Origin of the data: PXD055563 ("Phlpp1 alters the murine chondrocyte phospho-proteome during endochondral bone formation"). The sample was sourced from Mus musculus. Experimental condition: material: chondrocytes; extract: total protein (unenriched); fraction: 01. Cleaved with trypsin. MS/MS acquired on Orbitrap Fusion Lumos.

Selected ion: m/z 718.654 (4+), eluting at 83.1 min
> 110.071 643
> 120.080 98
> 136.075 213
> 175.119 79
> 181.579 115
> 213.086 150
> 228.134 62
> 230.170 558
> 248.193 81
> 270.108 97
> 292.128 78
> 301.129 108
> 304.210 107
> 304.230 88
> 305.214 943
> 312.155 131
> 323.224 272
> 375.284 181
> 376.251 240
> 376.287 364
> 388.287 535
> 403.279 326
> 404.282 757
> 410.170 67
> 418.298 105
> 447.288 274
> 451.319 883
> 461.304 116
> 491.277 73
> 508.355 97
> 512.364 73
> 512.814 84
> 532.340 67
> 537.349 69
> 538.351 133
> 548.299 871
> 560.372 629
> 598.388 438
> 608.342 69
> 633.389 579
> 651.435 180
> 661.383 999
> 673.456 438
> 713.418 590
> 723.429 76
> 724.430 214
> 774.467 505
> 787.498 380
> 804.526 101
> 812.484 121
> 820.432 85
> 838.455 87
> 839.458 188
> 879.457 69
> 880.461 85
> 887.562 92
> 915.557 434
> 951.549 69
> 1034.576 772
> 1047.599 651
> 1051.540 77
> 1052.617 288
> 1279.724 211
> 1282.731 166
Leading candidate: (+304.21)-GEGILPDGGEYK(+304.21)PPSDSLK(+304.21) (0.90)
Modifications: a TMTpro tag on the N-terminus, a TMTpro tag on K12 and a TMTpro tag on K19 | Molecular formula: C110[13C]21H210N24[15N]6O40 | Cleavages seen: 7 of 18 | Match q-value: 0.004 | Residues whose order the peaks leave open: G1-E2, P6-K12, P13-D16, S17-L18
Marked peaks: 451.32: y1+, 651.44: y3+, 1047.60: y7+, 491.28: b2+, 548.30: b3+, 661.38: b4+, 774.47: b5+, 633.39: a4+, 270.11: PDG internal, 136.08: Imm-Y, 305.21: whole tag